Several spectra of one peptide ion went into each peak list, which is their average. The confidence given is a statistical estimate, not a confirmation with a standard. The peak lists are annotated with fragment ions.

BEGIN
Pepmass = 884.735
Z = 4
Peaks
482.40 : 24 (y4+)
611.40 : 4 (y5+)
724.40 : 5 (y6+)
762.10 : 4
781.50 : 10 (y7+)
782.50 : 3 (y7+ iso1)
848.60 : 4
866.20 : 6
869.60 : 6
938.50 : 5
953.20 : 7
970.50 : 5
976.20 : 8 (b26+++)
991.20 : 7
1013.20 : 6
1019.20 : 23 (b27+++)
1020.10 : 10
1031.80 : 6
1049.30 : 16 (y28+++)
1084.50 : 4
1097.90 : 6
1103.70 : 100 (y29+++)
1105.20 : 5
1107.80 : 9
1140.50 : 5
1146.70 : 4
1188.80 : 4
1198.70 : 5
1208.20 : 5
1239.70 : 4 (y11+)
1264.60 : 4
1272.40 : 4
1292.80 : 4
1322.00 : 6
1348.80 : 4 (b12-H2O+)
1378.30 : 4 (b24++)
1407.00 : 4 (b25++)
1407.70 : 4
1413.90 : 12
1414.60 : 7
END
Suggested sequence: VEYSSINSLFLLPKPDEQHVVFVIGLEPPLR
Probability: 99%
Intensity explained: 59%
Bonds covered: 7 of 30
Species: Schizosaccharomyces pombe

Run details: Origin (species): Schizosaccharomyces pombe. Precursors were fragmented using CID. The fragment scans are low resolution (about ±0.5 m/z).